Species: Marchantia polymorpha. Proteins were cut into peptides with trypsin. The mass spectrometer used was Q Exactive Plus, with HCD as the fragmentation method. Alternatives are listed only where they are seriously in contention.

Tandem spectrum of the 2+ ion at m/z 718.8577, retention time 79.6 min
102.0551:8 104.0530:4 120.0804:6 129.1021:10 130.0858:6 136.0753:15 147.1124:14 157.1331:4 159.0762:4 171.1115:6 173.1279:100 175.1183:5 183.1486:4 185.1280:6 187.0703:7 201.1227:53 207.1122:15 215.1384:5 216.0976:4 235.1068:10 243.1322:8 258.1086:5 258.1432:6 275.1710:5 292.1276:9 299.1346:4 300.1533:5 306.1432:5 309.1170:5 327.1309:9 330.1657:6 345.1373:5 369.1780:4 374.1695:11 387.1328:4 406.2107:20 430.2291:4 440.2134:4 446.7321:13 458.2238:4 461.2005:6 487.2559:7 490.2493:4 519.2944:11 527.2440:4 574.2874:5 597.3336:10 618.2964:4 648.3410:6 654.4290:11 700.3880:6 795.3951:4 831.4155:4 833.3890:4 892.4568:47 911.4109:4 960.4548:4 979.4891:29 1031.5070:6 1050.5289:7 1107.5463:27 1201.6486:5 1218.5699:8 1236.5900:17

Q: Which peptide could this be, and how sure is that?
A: SLEGASPFEIMQK
Est. probability: 0.99
Close rivals: -

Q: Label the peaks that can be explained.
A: 102.0551 = imm(E), 104.0530 = imm(M), 120.0804 = imm(F), 129.1021 = y1-H2O, 130.0858 = y1-NH3, 147.1124 = y1, 159.0762 = int(AS), 173.1279 = a2, 187.0703 = int(EG), 201.1227 = b2, 215.1384 = int(LE-CO), 216.0976 = int(GAS), 243.1322 = int(LE), 258.1086 = int(EGA), 258.1432 = y2-NH3, 275.1710 = y2, 300.1533 = int(LEG), 330.1657 = b3, 345.1373 = int(EGAS), 369.1780 = b4-H2O, 374.1695 = int(PFE), 406.2107 = y3, 430.2291 = a5, 440.2134 = b5-H2O, 446.7321 = y7(2+), 458.2238 = b5, 461.2005 = int(SPFE), 487.2559 = int(PFEI), 490.2493 = y8(2+), 519.2944 = y4, 527.2440 = b6-H2O, 618.2964 = int(PFEIM), 648.3410 = y5, 892.4568 = y7, 979.4891 = y8, 1031.5070 = b10, 1050.5289 = y9, 1107.5463 = y10, 1218.5699 = y11-H2O, 1236.5900 = y11

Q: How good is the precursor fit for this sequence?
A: theoretical_mz=718.8581; error=-0.6 ppm.

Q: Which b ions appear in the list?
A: b2, b3, b5 and b10.

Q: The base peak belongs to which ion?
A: The annotation at m/z 173.1279 is a2, which stands for the first 2 residues (SL), charge 1+, minus CO.

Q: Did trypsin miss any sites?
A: Zero missed sites.